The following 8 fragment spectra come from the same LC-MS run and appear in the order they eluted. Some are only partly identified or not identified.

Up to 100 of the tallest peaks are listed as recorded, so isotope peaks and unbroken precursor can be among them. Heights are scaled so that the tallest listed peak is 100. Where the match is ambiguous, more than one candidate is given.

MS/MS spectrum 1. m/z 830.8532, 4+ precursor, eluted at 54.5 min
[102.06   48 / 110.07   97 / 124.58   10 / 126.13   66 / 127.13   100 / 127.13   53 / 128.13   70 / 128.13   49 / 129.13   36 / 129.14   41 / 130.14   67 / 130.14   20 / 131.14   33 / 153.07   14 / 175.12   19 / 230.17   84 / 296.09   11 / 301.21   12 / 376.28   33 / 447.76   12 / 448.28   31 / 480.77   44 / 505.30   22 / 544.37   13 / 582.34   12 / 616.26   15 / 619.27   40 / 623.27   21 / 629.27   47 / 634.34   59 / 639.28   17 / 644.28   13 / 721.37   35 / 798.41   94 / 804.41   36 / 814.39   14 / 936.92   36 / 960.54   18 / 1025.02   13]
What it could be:
#1 (tmt)-AFGESSTES(ph)DEDEEEGC(cam)SHK(tmt)HC(cam)VR [outside chance, 35%]
#2 (tmt)-AFGESST(ph)ESDEDEEEGC(cam)SHK(tmt)HC(cam)VR [outside chance, 25%]
#3 (tmt)-AFGESS(ph)TESDEDEEEGC(cam)SHK(tmt)HC(cam)VR [outside chance, 20%]
The site of the modification is ambiguous.
Ion assignments (top candidate): 102.06 Imm-E, 110.07 Imm-H, 126.13 tag reporter, 127.13 tag reporter, 127.13 tag reporter, 128.13 tag reporter, 128.13 tag reporter, 129.13 tag reporter, 129.14 tag reporter, 130.14 tag reporter, 130.14 tag reporter, 131.14 tag reporter, 175.12 y1, 230.17 whole tag, 301.21 b1, 448.28 b2, 505.30 b3, 634.34 b4, 721.37 b5, 814.39 y11++

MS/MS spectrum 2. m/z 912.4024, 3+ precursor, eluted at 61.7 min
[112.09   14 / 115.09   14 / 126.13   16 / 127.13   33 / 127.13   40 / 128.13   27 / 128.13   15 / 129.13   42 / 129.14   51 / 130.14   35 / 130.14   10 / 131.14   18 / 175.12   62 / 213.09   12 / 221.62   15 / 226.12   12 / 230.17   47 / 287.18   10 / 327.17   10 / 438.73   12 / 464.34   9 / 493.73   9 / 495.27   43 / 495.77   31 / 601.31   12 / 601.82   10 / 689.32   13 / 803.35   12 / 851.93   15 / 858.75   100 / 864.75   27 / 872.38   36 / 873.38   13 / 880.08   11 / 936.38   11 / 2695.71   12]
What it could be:
#1 (tmt)-S(ph)M(ox)C(cam)ENSPQTSSPDLSSEELRR [uncertain, 45%]
#2 (tmt)-SM(ox)C(cam)ENS(ph)PQTSSPDLSSEELRR [outside chance, 25%]
#3 (tmt)-SM(ox)C(cam)ENSPQTSS(ph)PDLSSEELRR [outside chance, 15%]
The site of the modification is ambiguous.
Ion assignments (top candidate): 112.09 Imm-R-NH3, 126.13 tag reporter, 127.13 tag reporter, 127.13 tag reporter, 128.13 tag reporter, 128.13 tag reporter, 129.13 tag reporter, 129.14 tag reporter, 130.14 tag reporter, 130.14 tag reporter, 131.14 tag reporter, 175.12 y1, 230.17 whole tag, 287.18 y4++, 327.17 PQT internal, 438.73 y7++, 495.27 y8++, 495.77 y8++ 13C, 601.31 y10++, 601.82 y10++ 13C, 936.38 b6-H3PO4

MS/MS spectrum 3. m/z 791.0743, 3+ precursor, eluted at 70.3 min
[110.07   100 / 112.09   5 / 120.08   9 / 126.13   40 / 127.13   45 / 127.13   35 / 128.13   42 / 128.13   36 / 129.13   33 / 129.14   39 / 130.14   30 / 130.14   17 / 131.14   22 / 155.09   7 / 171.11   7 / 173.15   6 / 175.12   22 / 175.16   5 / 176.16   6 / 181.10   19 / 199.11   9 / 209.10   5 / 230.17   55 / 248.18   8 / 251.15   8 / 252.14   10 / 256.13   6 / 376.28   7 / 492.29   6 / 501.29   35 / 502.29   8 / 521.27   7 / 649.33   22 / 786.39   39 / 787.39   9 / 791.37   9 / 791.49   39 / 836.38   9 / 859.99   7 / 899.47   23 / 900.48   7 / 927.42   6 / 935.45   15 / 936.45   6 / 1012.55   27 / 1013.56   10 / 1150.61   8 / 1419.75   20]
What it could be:
#1 (tmt)-TTS(ph)PASVPTAHLIHQTTGSR [favoured, 70%]
#2 (tmt)-T(ph)TSPASVPTAHLIHQTTGSR [outside chance, 10%]
#3 (tmt)-TT(ph)SPASVPTAHLIHQTTGSR [outside chance, 10%]
The site of the modification is ambiguous.
Ion assignments (top candidate): 110.07 Imm-H, 112.09 Imm-R-NH3, 126.13 tag reporter, 127.13 tag reporter, 127.13 tag reporter, 128.13 tag reporter, 128.13 tag reporter, 129.13 tag reporter, 129.14 tag reporter, 130.14 tag reporter, 130.14 tag reporter, 131.14 tag reporter, 171.11 PT-CO internal, 175.12 y1, 181.10 PT-H2O internal, 199.11 PT internal, 209.10 AH internal, 230.17 whole tag, 251.15 HL internal, 252.14 y5-H2O++, 256.13 PAS internal, 492.29 LIHQ internal, 501.29 b3-H3PO4, 502.29 b3-H3PO4 13C, 521.27 y5, 649.33 y6, 786.39 y7, 787.39 y7 13C, 836.38 b6-H2O, 899.47 y8, 900.48 y8 13C, 935.45 b7-H2O, 936.45 b7-H2O 13C, 1012.55 y9, 1013.56 y9 13C

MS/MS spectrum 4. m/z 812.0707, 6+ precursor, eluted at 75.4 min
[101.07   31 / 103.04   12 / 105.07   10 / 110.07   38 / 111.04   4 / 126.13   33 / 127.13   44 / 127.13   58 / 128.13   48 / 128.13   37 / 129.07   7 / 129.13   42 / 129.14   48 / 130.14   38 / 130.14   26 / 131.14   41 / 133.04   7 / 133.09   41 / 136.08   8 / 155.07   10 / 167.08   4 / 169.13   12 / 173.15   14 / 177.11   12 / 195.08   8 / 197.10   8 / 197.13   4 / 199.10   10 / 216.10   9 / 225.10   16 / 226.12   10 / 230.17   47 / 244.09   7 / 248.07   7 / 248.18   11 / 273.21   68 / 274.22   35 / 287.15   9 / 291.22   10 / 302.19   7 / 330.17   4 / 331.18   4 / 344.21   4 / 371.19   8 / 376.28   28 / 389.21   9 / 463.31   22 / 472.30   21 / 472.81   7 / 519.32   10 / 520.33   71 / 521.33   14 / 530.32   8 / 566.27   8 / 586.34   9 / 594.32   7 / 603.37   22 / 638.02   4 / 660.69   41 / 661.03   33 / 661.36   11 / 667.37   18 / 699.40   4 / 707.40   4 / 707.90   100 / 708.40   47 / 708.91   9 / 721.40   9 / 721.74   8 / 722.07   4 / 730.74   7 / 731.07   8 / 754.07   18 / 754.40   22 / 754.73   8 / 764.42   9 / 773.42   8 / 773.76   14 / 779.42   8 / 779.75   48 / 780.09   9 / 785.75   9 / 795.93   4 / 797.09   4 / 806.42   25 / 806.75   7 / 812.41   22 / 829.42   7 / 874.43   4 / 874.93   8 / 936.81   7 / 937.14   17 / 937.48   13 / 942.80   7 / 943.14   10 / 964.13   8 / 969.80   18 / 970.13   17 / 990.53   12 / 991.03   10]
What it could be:
#1 (tmt)-NIEK(tmt)PTGTDPAGRDS(ph)PIQSC(cam)QDLTPVSHSQSETQM(ox)GSK(tmt) [favoured, 70%]
#2 (tmt)-NIEK(tmt)PTGTDPAGRDSPIQSC(cam)QDLT(ph)PVSHSQSETQM(ox)GSK(tmt) [outside chance, 10%]
The site of the modification is ambiguous.
Ion assignments (top candidate): 101.07 Imm-Q, 110.07 Imm-H, 126.13 tag reporter, 127.13 tag reporter, 127.13 tag reporter, 128.13 tag reporter, 128.13 tag reporter, 129.13 tag reporter, 129.14 tag reporter, 130.14 tag reporter, 130.14 tag reporter, 131.14 tag reporter, 133.04 Imm-C(cam), 226.12 PAG internal, 230.17 whole tag, 330.17 DLT internal, 344.21 b1, 376.28 y1, 389.21 y5-H2O++, 463.31 y2, 472.30 b4++, 472.81 b4++ 13C, 520.33 y3, 521.33 y3 13C, 586.34 b3, 603.37 y4-CH4SO, 667.37 y4, 707.90 b9++, 708.40 b9++ 13C, 708.91 b9++ 13C2, 874.43 y14++, 874.93 y14++ 13C, 990.53 b15-H3PO4++, 991.03 b15-H3PO4++ 13C

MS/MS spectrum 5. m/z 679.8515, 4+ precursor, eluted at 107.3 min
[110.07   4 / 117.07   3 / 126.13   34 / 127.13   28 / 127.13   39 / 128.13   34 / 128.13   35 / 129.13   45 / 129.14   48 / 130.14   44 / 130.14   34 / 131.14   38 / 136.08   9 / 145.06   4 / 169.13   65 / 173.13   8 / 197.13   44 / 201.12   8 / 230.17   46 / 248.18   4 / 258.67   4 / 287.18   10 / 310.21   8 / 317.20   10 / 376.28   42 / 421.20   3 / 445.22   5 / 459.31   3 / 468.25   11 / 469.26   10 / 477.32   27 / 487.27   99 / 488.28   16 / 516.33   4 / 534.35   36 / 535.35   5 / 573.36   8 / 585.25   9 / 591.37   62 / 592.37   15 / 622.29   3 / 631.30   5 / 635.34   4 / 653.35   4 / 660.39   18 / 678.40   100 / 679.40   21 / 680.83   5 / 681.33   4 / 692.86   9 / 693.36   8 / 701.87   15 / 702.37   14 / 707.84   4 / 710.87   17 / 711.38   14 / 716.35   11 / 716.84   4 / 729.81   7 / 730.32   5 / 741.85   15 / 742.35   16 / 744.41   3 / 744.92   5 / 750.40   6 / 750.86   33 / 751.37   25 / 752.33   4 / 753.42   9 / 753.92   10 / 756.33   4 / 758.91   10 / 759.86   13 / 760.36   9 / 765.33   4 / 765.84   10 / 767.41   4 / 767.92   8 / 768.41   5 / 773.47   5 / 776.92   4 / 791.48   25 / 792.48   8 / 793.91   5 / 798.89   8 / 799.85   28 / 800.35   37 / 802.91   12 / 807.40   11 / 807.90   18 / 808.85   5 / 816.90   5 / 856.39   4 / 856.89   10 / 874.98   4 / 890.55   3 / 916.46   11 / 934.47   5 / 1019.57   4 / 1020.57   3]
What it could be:
#1 (tmt)-SST(ph)PS(ph)PERQVASIPVLSGGTK(tmt) [probable, 95%]
Ion assignments: 117.07 SG-CO internal, 126.13 tag reporter, 127.13 tag reporter, 127.13 tag reporter, 128.13 tag reporter, 128.13 tag reporter, 129.13 tag reporter, 129.14 tag reporter, 130.14 tag reporter, 130.14 tag reporter, 131.14 tag reporter, 145.06 SG internal, 169.13 PV-CO internal, 173.13 SI-CO internal, 197.13 PV internal, 201.12 SI internal, 230.17 whole tag, 258.67 y3-H2O++, 287.18 y4-H2O++, 310.21 IPV internal, 317.20 b1, 376.28 y1, 459.31 y2-H2O, 477.32 y2, 487.27 b3-H3PO4, 488.28 b3-H3PO4 13C, 516.33 y3-H2O, 534.35 y3, 535.35 y3 13C, 573.36 y4-H2O, 585.25 b3, 591.37 y4, 592.37 y4 13C, 631.30 b9-H3PO4++, 660.39 y5-H2O, 716.35 b11-H3PO4++, 716.84 b11-H3PO4++ 13C, 729.81 b10++, 730.32 b10++ 13C, 756.33 b11-H2O++, 759.86 b12-H3PO4++, 760.36 b12-H3PO4++ 13C, 765.33 b11++, 773.47 y6-H2O, 791.48 y6, 792.48 y6 13C, 799.85 b12-H2O++, 800.35 b12-NH3++, 808.85 b12++, 856.39 b13-H2O++, 856.89 b13-NH3++, 890.55 y7

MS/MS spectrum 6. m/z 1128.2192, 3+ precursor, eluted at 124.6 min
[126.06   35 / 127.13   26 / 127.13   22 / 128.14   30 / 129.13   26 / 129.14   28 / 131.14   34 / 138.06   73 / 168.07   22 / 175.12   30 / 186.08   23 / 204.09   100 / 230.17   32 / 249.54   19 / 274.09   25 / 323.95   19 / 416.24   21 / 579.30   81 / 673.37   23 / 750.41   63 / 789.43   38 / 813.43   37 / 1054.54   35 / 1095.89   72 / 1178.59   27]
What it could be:
#1 (tmt)-EGYPLPYEPPATDGS(ph)PGPTPVPAPGPGSGRR [probable, 90%]
Ion assignments: 127.13 tag reporter, 127.13 tag reporter, 128.14 tag reporter, 129.13 tag reporter, 129.14 tag reporter, 131.14 tag reporter, 175.12 y1, 230.17 whole tag, 416.24 b2, 579.30 b3, 673.37 y14++, 750.41 y16++, 789.43 b5, 813.43 y18-H3PO4++, 1178.59 b8

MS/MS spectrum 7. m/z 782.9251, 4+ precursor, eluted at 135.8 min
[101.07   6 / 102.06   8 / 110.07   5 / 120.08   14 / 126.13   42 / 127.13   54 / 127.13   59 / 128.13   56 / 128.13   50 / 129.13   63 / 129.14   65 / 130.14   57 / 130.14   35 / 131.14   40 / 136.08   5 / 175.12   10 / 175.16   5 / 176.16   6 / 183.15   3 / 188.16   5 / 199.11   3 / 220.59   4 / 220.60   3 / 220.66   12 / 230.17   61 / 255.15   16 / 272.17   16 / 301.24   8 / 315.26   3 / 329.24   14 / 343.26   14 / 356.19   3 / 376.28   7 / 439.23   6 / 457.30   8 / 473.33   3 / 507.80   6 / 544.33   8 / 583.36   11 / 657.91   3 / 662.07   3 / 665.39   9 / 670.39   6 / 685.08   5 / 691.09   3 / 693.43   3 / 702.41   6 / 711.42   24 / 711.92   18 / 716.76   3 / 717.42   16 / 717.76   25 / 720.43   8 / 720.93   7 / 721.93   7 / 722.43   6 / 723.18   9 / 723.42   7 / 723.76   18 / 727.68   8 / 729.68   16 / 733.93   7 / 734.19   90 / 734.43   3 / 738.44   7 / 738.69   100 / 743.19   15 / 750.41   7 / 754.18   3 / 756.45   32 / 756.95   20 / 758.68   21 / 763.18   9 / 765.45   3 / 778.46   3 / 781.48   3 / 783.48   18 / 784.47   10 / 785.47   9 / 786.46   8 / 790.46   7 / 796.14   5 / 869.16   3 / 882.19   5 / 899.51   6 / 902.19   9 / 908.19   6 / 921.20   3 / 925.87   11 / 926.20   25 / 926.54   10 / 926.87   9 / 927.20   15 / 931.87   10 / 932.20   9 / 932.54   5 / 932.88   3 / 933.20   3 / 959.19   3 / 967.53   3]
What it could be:
#1 (tmt)-VQSLEGEK(tmt)LS(ph)PK(tmt)S(ph)DISPLTPR [probable, 95%]
Ion assignments: 101.07 Imm-Q, 102.06 Imm-E, 126.13 tag reporter, 127.13 tag reporter, 127.13 tag reporter, 128.13 tag reporter, 128.13 tag reporter, 129.13 tag reporter, 129.14 tag reporter, 130.14 tag reporter, 130.14 tag reporter, 131.14 tag reporter, 175.12 y1, 230.17 whole tag, 255.15 y2-NH3, 272.17 y2, 301.24 a1, 329.24 b1, 356.19 y3-NH3, 457.30 b2, 544.33 b3, 583.36 y5, 665.39 b8++, 670.39 y6, 711.42 y11-H3PO4++, 711.92 y11-H3PO4++ 13C, 721.93 b9++, 722.43 b9++ 13C, 756.45 b10-H3PO4++, 756.95 b10-H3PO4++ 13C, 786.46 b5, 967.53 y9-H3PO4

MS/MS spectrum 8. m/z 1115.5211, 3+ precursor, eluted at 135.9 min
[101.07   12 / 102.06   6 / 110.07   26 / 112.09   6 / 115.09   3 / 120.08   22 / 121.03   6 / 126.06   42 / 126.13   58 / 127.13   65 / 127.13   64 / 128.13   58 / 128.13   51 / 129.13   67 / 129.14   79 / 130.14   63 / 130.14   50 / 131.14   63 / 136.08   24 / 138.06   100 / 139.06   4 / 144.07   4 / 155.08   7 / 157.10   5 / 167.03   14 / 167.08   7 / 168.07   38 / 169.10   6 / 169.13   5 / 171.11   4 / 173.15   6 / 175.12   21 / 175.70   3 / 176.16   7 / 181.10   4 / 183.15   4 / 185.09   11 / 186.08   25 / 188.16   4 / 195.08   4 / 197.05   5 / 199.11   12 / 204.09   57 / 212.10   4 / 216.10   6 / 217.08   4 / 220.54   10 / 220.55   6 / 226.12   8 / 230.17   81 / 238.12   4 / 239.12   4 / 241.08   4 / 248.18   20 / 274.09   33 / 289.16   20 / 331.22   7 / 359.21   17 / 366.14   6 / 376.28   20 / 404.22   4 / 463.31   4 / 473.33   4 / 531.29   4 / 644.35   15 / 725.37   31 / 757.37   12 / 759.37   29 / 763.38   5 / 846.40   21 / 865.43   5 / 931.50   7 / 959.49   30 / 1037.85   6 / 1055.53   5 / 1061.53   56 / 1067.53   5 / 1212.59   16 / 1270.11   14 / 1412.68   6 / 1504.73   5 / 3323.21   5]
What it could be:
#1 (tmt)-ELGDDSLPSSQFLDGM(ox)NYLRYS(ph)LEGGR [probable, 90%]
Ion assignments: 101.07 Imm-Q, 102.06 Imm-E, 112.09 Imm-R-NH3, 120.08 Imm-F, 126.13 tag reporter, 127.13 tag reporter, 127.13 tag reporter, 128.13 tag reporter, 128.13 tag reporter, 129.13 tag reporter, 129.14 tag reporter, 130.14 tag reporter, 130.14 tag reporter, 131.14 tag reporter, 136.08 Imm-Y, 175.12 y1, 230.17 whole tag, 289.16 y3, 331.22 a1, 359.21 b1, 531.29 y5, 644.35 b4, 757.37 y13-H3PO4++, 759.37 b5, 763.38 y7-H3PO4, 846.40 b6, 931.50 a7, 959.49 b7, 1212.59 b10-H2O

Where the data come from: Origin (species): Mus musculus. Recorded for this sample: method: TMT labelled, phosphopeptide enrichment, LC-MS/MS. The sample was digested using trypsin. Spectra were acquired by HCD fragmentation.